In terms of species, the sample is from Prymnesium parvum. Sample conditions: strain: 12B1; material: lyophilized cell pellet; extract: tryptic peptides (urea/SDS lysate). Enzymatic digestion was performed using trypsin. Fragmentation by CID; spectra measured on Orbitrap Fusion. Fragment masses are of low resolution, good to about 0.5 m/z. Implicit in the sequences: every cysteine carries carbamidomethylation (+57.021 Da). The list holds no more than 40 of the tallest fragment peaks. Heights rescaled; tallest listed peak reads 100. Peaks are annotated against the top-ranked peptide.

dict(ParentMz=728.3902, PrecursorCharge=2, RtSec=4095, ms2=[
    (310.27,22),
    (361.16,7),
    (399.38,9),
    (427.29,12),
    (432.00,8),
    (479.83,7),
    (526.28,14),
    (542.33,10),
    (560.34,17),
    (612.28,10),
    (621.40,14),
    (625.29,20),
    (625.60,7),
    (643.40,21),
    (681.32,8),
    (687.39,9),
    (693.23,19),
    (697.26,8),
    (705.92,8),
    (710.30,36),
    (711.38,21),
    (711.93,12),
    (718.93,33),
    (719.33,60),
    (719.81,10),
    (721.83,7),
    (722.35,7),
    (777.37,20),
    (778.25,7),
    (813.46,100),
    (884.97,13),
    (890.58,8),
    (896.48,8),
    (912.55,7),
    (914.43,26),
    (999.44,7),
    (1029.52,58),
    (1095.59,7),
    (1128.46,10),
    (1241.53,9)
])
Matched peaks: 361.16 (y3); 560.34 (y5); 813.46 (y8); 914.43 (y9); 1029.52 (y10); 1128.46 (y11); 1241.53 (y12); 621.40 (y12++); 427.29 (b4); 542.33 (b5); 643.40 (b6); 1095.59 (b11); 310.27 (b3-H2O); 625.29 (b6-H2O); 722.35 (b7-H2O); 399.38 (a4); 719.33 (precursor-H2O++)
What it could be:
1. ITLVDTPGVQAGER 0.99
Modifications: none | Chemical formula: C62H106N18O22 | Monoisotopic mass: 1454.7729 Da | Explained intensity: 59% | Bond coverage: 7 of 13 | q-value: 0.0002 | Protein match: Dynamin-type G domain-containing protein (AB1Y20_022046, A0AB34JHU4) | Protein positions: 193-206 | Order taken from the database: I1-T2, P7-V9, Q10-A11, G12-R14